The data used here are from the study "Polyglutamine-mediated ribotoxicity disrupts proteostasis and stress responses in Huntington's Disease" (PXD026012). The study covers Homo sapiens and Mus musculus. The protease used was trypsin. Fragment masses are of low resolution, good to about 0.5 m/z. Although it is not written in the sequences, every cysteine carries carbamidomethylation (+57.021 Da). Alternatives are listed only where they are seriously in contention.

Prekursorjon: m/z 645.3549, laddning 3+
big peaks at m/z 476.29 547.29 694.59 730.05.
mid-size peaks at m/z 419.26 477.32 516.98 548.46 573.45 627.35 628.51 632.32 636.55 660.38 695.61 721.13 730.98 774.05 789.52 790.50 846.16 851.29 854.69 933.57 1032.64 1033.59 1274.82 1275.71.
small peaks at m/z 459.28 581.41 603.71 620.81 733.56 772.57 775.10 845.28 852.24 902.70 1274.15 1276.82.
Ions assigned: 547.29 [y4]; 933.57 [y8]; 1032.64 [y9 +V]; 516.98 [y9^2]; 581.41 [y10^2 +E]; 730.05 [y13^2 +LIA]; 476.29 [b4]; 694.59 [b13^2]; 721.13 [y13-18^2]; 459.28 [b4-17]; 477.32 [b4 iso1]; 548.46 [y4 iso1]; 1033.59 [y9 iso1]
Match: NVDFLIAEVSKGNPFRK (90%)
Calculated mass: 1933.0421 Da; Precursor error: +0.4 ppm; Bonds covered: 5 of 16; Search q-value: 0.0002; From protein: Hcy-binding domain-containing protein (Q3UEP0); Protein's organism: Mus musculus; Order taken from the database: N1-F4, L5-A7, S10-N13, P14-K17